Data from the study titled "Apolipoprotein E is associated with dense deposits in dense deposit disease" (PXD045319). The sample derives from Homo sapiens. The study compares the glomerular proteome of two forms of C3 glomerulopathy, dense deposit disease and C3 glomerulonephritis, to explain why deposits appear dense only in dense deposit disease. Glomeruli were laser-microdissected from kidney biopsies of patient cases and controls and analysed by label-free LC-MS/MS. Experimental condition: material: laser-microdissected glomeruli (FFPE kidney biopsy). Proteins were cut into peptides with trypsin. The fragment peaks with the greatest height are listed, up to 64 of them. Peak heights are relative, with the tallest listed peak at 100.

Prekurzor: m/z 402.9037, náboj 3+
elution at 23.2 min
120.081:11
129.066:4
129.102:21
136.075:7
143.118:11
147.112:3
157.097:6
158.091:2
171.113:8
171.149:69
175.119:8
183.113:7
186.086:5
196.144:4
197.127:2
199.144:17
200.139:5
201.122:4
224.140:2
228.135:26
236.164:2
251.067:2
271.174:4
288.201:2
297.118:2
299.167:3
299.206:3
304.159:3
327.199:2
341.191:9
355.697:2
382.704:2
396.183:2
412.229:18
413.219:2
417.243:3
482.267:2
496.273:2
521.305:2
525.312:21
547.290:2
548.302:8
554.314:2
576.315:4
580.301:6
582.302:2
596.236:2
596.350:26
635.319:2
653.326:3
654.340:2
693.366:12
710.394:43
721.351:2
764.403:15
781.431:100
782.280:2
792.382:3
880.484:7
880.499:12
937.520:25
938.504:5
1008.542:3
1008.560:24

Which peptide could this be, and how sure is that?
VGVGIRSSYIR
Est. probability: 95%

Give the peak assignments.
y6 = 781.431, a2 = 129.102, y6-NH3 = 764.403, y1 = 175.119, Y immonium = 136.075, b2 = 157.097, y2-NH3 = 271.174, y5-H2O²⁺ = 304.159, y2 = 288.201, y6-NH3²⁺ = 382.704, y1-NH3 = 158.091, y10²⁺ = 554.314

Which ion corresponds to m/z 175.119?
For m/z 175.119, the assignment is y1: the last residue (R), charge 1+.

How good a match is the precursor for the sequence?
The calculated m/z equals 402.9033; accordingly, the error equals +1.0 ppm.